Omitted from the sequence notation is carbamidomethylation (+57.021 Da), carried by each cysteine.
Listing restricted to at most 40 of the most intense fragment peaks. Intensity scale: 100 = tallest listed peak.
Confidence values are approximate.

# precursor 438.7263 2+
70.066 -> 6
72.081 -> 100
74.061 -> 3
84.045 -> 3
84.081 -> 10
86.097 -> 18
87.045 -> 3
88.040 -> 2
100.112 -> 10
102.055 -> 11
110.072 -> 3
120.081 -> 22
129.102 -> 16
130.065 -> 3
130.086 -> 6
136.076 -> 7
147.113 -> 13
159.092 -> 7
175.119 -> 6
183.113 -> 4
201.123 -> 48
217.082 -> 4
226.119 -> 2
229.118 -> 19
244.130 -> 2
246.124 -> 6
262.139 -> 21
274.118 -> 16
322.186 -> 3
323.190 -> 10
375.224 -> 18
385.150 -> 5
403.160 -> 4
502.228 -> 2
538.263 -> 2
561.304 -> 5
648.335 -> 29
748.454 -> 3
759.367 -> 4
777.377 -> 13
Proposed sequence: VESWLDK
ID confidence: high, 99%
PTMs: none
Calculated mass: 875.4389 Da
Precursor mass error: -1.0 ppm
Share of listed intensity explained: 82%
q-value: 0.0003
Protein: Sialic acid-specific 9-O-acetylesterase (PBR_0354, D8DY05)
Location: 207-213
Measured neutral mass: 875.438 Da
Fragment ions: Imm-V at 72.081; a2 at 201.123; y5 at 648.335; y2 at 262.139; b2 at 229.118; Imm-L/I at 86.097; y3 at 375.224; y1-H2O at 129.102; int SW at 274.118; y1 at 147.113; y6 at 777.377; Imm-E at 102.055; Imm-K-NH3 at 84.081; Imm-W at 159.092; y1-NH3 at 130.086; int SW-CO at 246.124; int ESW-H2O at 385.150; y4 at 561.304; y6-H2O at 759.367; int ESW at 403.160; int ES at 217.082; Imm-E-H2O at 84.045; Imm-D at 88.040; y2-H2O at 244.130; b4 at 502.228

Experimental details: Species sampled: Segatella baroniae B14. Sample details: strain: B14; material: cells; medium: M2-B. The digestion used trypsin. Mass spectrometer Q Exactive HF, fragmentation HCD.